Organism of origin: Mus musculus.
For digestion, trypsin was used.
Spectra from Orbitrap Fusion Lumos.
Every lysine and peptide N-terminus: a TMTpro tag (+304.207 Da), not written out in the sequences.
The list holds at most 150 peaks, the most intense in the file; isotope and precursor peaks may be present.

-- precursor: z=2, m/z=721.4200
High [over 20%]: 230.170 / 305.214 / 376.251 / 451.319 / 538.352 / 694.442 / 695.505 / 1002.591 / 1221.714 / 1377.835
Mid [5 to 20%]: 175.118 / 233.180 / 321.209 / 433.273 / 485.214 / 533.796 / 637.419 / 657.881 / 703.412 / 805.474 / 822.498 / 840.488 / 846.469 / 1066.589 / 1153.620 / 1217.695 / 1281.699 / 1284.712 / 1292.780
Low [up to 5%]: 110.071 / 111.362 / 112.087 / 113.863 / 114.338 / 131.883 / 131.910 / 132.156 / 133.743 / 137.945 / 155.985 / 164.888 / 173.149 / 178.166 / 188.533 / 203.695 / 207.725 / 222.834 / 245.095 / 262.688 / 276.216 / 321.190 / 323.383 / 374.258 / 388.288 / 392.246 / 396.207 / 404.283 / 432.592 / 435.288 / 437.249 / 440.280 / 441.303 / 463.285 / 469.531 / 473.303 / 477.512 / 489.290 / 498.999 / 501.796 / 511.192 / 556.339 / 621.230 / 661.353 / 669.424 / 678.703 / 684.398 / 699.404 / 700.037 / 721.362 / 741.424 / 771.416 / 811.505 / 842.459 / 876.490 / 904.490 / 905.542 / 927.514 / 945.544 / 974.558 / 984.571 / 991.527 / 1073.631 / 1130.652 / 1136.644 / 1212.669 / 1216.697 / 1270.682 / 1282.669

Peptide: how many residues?
The peptide is 8 residues long.

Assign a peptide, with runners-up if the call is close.
APM[Oxidation]QGVSK, very strong

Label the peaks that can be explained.
451.319 = y1, 538.352 = y2, 637.419 = y3, 694.442 = y4, 822.498 = y5, 1066.589 = y7, 533.796 = y7++, 376.251 = b1, 473.303 = b2, 904.490 = b6, 991.527 = b7, 805.474 = y5-NH3, 905.542 = y6-CH4SO, 1002.591 = y7-CH4SO, 501.796 = y7-CH4SO++, 556.339 = b3-CH4SO, 684.398 = b4-CH4SO, 741.424 = b5-CH4SO, 840.488 = b6-CH4SO, 876.490 = a6, 305.214 = tag ion

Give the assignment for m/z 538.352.
The annotation at m/z 538.352 is y2, which stands for the last 2 residues (SK), charge 1+.